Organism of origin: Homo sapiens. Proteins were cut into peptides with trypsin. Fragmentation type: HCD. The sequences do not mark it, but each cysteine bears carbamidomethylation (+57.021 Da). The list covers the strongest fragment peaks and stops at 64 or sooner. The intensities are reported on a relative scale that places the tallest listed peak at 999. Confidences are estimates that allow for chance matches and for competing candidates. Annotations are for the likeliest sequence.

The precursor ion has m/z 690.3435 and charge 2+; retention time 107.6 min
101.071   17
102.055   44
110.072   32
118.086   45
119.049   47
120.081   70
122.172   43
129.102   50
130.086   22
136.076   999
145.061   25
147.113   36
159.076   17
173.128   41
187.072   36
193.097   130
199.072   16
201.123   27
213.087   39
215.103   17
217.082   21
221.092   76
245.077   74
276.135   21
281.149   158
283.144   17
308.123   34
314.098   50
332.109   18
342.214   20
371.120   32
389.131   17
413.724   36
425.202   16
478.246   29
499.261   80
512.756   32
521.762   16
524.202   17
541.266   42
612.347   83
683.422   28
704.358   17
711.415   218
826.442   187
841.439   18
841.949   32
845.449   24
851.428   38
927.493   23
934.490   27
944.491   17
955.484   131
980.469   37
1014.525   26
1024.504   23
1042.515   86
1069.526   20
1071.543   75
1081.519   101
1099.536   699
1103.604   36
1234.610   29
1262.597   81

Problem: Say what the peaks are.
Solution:
118.086 → y1 +V
281.149 → y2 +Y
425.202 → y4 +SG
499.261 → b5
612.347 → b6 +L
711.415 → b7 +V
826.442 → b8 +D
413.724 → b8^2
955.484 → b9 +E
478.246 → b9^2
1042.515 → b10 +S
521.762 → b10^2
1099.536 → b11 +G
1262.597 → b12 +Y
1024.504 → b10-H2O
512.756 → b10-H2O^2
1081.519 → b11-H2O
541.266 → b11-H2O^2
101.071 → a2
683.422 → a7
927.493 → a9
1014.525 → a10
1071.543 → a11
1234.610 → a12
145.061 → int. SG
193.097 → int. GY-CO
199.072 → int. ES-H2O
215.103 → int. VD
217.082 → int. ES
221.092 → int. GY
245.077 → int. DE
308.123 → int. SGY
314.098 → int. DES-H2O
332.109 → int. DES
389.131 → int. DESG
102.055 → imm E
136.076 → imm Y

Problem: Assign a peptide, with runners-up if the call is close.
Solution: AGRVDLVDESGYV, 99%

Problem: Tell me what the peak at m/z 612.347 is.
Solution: The peak at m/z 612.347 comes from b6, that is, the first 6 residues (AGRVDL), charge 1+.